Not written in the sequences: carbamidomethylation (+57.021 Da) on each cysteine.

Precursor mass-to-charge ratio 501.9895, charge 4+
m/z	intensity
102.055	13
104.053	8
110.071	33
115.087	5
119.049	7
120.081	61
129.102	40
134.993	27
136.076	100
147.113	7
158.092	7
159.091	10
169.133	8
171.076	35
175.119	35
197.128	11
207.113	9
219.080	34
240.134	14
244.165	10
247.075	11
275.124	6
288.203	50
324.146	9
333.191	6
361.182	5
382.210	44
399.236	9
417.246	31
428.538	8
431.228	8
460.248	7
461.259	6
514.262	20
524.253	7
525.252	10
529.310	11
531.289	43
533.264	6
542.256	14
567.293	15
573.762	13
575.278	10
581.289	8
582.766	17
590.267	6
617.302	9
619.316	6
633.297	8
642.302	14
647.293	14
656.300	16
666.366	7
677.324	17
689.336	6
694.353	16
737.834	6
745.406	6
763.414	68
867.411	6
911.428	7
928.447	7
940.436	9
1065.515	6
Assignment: DMEKIWHHSFYNELR
Reliability: very high
Modifications: none
Intensity explained: 58%
Bonds covered: 10 of 14
Precursor neutral mass: 2003.929 Da
Order taken from the database: D1-M2, E3-I5, W6-H7
Explained peaks: {"y1 +R": 175.12, "y2 +L": 288.20, "y3 +E": 417.25, "y4 +N": 531.29, "y5 +Y": 694.35, "y7 +SF": 928.45, "y8 +H": 1065.52, "y8++": 533.26, "b2 +DM": 247.08, "b5 +EKI": 617.30, "b7 +WH": 940.44, "b9++ +HS": 582.77, "b10++ +F": 656.30, "b11++ +Y": 737.83, "y1-NH3": 158.09, "y3-H2O": 399.24, "y4-NH3": 514.26, "y5-NH3": 677.32, "y7-NH3": 911.43, "y8-H2O++": 524.25, "b9-H2O++": 573.76, "b10-H2O++": 647.29, "a2": 219.08, "int. HH": 275.12, "int. WH": 324.15, "immonium E": 102.06, "immonium M": 104.05, "immonium H": 110.07, "immonium F": 120.08, "immonium Y": 136.08, "immonium W": 159.09}

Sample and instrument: The specimen is from Homo sapiens. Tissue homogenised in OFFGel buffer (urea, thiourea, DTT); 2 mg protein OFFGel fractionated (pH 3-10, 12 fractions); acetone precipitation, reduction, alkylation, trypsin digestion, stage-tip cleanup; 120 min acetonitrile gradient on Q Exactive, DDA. Sample details: run type: fraction series; material: ureter tissue; clinical group: healthy; extract: whole tissue protein extract, OFFGel isoelectric focusing prefractionation, tryptic digest; method: Q Exactive, 120 min reversed-phase gradient, DDA; fraction: OFFGel fraction 4. Fragmentation | HCD.